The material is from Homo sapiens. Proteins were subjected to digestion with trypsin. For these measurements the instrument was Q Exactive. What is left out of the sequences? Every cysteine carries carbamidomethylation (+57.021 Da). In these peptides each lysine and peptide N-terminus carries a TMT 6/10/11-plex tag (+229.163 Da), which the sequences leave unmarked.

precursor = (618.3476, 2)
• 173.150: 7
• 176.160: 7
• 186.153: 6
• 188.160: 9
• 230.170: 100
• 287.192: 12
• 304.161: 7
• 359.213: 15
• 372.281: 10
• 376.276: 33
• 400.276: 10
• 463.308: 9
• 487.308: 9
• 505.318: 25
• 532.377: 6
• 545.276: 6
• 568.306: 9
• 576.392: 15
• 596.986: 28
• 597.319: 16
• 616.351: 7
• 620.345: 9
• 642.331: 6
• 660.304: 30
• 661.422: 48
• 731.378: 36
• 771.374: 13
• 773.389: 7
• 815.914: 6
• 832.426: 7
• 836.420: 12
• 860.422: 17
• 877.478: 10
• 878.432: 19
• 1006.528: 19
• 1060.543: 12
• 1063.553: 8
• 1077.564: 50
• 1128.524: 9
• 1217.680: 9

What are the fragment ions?
y1 at 376.276; y2 at 505.318; y3 at 620.345; y5 at 836.420; b1 at 287.192; b2 at 400.276; b3 at 487.308; b4 at 616.351; b5 at 731.378; b6 at 860.422; a2 at 372.281; a6 at 832.426; tag ion at 230.170

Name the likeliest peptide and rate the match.
GLSEDEK, 98%

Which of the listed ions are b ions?
b1, b2, b3, b4, b5 and b6.

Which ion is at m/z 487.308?
Ion b3 is the peak at m/z 487.308: the first 3 residues (GLS), charge 1+.

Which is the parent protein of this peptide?
E3 ubiquitin-protein ligase HECTD1 (HECTD1, Q9ULT8), residues 2378 to 2384.

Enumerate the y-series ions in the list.
y1, y2, y3 and y5.